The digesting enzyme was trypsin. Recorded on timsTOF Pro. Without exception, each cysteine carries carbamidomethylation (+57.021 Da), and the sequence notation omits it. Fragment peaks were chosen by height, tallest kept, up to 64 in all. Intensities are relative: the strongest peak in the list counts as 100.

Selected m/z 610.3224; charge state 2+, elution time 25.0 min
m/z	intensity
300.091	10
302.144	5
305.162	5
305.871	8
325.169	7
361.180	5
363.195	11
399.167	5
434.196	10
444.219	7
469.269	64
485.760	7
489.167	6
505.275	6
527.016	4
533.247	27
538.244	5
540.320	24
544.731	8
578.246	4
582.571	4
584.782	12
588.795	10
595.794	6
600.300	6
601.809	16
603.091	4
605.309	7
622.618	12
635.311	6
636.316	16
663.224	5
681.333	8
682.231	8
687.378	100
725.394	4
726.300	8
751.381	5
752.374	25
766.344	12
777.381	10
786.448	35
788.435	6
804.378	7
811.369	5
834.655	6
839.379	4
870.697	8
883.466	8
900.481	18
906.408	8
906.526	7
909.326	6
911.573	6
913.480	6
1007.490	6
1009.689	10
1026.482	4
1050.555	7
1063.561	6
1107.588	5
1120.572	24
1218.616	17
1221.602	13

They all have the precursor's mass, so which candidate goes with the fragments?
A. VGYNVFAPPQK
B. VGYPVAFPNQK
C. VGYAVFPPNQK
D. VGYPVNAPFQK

Final answer: A, VGYNVFAPPQK. Per candidate, the matched b and y ions number 9 for A, 3 for B, 3 for C and 3 for D.

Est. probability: 99%
Fragment ions:
469.269 y4
540.320 y5
687.378 y6
786.448 y7
900.481 y8
1063.561 y9
1120.572 y10
434.196 b4
751.381 b7
883.466 y8-NH3
302.144 b3-H2O
601.809 parent-NH3++